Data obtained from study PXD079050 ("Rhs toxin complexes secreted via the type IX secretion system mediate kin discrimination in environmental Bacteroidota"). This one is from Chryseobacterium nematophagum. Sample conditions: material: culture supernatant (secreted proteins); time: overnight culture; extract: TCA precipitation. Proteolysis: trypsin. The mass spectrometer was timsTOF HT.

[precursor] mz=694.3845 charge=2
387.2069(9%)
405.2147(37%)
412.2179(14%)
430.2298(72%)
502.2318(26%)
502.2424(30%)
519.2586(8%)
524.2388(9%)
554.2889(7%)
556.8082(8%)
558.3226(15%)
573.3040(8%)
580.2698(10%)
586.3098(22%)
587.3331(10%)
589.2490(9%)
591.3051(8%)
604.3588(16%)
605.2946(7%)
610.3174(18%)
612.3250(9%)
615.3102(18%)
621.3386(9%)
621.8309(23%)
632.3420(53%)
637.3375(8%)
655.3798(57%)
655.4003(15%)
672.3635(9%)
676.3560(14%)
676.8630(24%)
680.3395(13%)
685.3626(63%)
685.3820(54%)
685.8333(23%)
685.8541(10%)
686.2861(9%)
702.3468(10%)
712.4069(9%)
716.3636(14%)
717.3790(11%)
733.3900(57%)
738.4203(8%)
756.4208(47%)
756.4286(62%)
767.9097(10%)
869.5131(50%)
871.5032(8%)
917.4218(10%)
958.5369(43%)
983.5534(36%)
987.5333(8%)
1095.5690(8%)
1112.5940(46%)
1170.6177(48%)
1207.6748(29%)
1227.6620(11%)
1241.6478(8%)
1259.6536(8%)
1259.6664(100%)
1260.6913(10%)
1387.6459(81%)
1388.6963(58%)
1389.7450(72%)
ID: KFENITPKPDAK, probability 99%
Modified residues: none
Precursor error: +2.7 ppm
Share of listed intensity explained: 55%
Protein: DUF4254 domain-containing protein (D1631_00950, A0A3M7TEH5)
Protein positions: 96-107
Organism: Chryseobacterium nematophagum
Measured neutral mass: 1386.754 Da
Peak annotations:
387.2069(9%) = b3-H2O+
405.2147(37%) = b3+
412.2179(14%) = y4-H2O+
430.2298(72%) = y4+
502.2318(26%) = b4-NH3+
502.2424(30%) = n/a
519.2586(8%) = b4+
524.2388(9%) = n/a
554.2889(7%) = n/a
556.8082(8%) = y10++
558.3226(15%) = y5+
573.3040(8%) = n/a
580.2698(10%) = n/a
586.3098(22%) = n/a
587.3331(10%) = n/a
589.2490(9%) = n/a
591.3051(8%) = n/a
604.3588(16%) = n/a
605.2946(7%) = n/a
610.3174(18%) = n/a
612.3250(9%) = b11-H2O++
615.3102(18%) = b5-NH3+
621.3386(9%) = b11++
621.8309(23%) = y11-NH3++
632.3420(53%) = b5+
637.3375(8%) = n/a
655.3798(57%) = y6+
655.4003(15%) = n/a
672.3635(9%) = n/a
676.3560(14%) = n/a
676.8630(24%) = n/a
680.3395(13%) = n/a
685.3626(63%) = n/a
685.3820(54%) = parent-H2O++
685.8333(23%) = n/a
685.8541(10%) = n/a
686.2861(9%) = n/a
702.3468(10%) = n/a
712.4069(9%) = n/a
716.3636(14%) = b6-NH3+
717.3790(11%) = n/a
733.3900(57%) = b6+
738.4203(8%) = y7-H2O+
756.4208(47%) = n/a
756.4286(62%) = y7+
767.9097(10%) = n/a
869.5131(50%) = y8+
871.5032(8%) = n/a
917.4218(10%) = n/a
958.5369(43%) = b8+
983.5534(36%) = y9+
987.5333(8%) = n/a
1095.5690(8%) = y10-NH3+
1112.5940(46%) = y10+
1170.6177(48%) = b10+
1207.6748(29%) = n/a
1227.6620(11%) = n/a
1241.6478(8%) = b11+
1259.6536(8%) = n/a
1259.6664(100%) = y11+
1260.6913(10%) = n/a
1387.6459(81%) = n/a
1388.6963(58%) = n/a
1389.7450(72%) = n/a